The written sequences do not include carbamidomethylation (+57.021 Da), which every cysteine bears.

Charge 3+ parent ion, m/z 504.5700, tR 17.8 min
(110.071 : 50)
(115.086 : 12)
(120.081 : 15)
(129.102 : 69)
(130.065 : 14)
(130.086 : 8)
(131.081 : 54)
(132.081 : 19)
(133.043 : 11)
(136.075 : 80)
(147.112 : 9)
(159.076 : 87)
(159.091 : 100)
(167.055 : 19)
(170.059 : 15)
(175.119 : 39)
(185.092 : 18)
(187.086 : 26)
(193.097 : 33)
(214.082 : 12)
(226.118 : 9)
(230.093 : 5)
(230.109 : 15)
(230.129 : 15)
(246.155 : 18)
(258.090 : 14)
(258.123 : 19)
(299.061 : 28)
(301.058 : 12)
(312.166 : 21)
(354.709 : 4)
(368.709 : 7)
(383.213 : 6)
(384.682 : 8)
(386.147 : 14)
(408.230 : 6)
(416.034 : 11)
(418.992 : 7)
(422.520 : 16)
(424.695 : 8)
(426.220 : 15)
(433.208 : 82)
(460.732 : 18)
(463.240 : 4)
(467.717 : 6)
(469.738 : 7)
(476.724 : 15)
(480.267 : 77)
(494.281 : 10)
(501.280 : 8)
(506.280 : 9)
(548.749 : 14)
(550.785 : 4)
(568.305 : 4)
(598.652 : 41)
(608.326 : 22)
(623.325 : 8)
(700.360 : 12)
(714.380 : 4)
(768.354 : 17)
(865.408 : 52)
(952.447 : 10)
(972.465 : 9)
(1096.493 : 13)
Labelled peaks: 175.119 is y1, 246.155 is y2, 383.213 is y3, 480.267 is y4, 608.326 is y5, 768.354 is y6, 384.682 is y6++, 865.408 is y7, 433.208 is y7++, 952.447 is y8, 476.724 is y8++, 1096.493 is y10, 548.749 is y10++, 159.076 is b2, 463.240 is y4-NH3, 424.695 is y7-NH3++, 467.717 is y8-H2O++, 131.081 is a2, 185.092 is internal-SP, 226.118 is internal-QP, 230.093 is internal-PC-CO, 230.129 is internal-AW-CO, 258.090 is internal-PC, 258.123 is internal-AW, 386.147 is internal-PCQ, 110.071 is imm(H), 133.043 is imm(C(cam)), 159.091 is imm(W)
Potential peptides:
1. SAAWGSSPCQPHAR (good)
PTMs: only the fixed ones
Mass error: +9.7 ppm
Cleavages seen: 10 of 13
Measured neutral mass: 1510.688 Da
Stretches of unproven order: S1-A2, A3-W4, G5-S6

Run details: In terms of species, the sample is from Homo sapiens. The sample: material: urine; clinical group: healthy; extract: protein fraction (ultrafiltration retentate, digested); fraction: fraction 7-9; method: LC-MS/MS, Q Exactive. Fragmented by HCD.